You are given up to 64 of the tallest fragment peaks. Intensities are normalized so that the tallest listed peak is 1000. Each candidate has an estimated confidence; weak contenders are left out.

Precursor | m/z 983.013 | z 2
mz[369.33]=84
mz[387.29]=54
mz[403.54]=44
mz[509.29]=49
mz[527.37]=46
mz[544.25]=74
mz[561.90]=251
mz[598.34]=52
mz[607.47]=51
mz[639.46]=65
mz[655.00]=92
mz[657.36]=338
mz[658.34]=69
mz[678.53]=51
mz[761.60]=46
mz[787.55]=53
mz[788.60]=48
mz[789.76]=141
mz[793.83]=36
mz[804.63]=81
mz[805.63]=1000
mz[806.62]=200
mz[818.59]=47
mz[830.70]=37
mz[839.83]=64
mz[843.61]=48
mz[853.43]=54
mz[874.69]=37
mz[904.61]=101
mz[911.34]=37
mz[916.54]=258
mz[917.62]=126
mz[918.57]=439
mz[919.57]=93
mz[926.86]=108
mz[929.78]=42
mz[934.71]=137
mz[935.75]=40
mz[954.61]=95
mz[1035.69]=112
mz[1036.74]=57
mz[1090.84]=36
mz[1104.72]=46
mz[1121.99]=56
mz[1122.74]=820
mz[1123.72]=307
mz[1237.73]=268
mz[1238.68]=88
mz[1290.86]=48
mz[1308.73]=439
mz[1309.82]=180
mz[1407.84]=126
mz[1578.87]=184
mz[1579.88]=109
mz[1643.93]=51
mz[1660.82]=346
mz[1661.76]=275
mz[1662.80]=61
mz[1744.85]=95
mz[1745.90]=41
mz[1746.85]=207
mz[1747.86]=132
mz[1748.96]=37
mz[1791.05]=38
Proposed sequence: [+42.0106]-ASSVGNVADSTEPTK[+304.2054]R
Estimated probability: 99%
Close rivals: none found
Modifications: acetylation on the N-terminus and an iTRAQ 8-plex tag on K15 | Elemental formula: C74[13C]7H137N24[15N]O31 | Monoisotopic mass: 1964.0118 Da | Cleavages seen: 12 of 15 | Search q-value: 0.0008 | Measured neutral mass: 1964.011 Da
Marked peaks: b4-H2O at 369.33; b4 at 387.29; y2 at 607.47; b7-H2O at 639.46; y9^2 at 655.00; b7 at 657.36; b7 isotope at 658.34; y11^2 at 761.60; y4-H2O at 787.55; y4 at 805.63; y4 isotope at 806.62; y13-H2O^2 at 830.70; b9 at 843.61; y5-H2O at 916.54; y15^2 at 926.86; y5 at 934.71; y5 isotope at 935.75; y6 at 1035.69; y6 isotope at 1036.74; y7-H2O at 1104.72; y7 at 1122.74; y7 isotope at 1123.72; y8 at 1237.73; y8 isotope at 1238.68; y9-H2O at 1290.86; y9 at 1308.73; y9 isotope at 1309.82; y10 at 1407.84; y12 at 1578.87; y12 isotope at 1579.88; b15 at 1791.05

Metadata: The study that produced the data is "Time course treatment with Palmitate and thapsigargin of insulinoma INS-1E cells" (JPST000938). Material from Rattus rattus was analysed. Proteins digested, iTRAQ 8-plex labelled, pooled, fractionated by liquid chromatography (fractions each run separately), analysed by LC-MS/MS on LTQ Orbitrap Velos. The sample: material: INS-1E insulinoma cells; strain: INS-1E. Cleaved with trypsin. Precursors were fragmented using CID; instrument: LTQ Orbitrap Velos. Expect fragment mass errors of up to 0.5 m/z.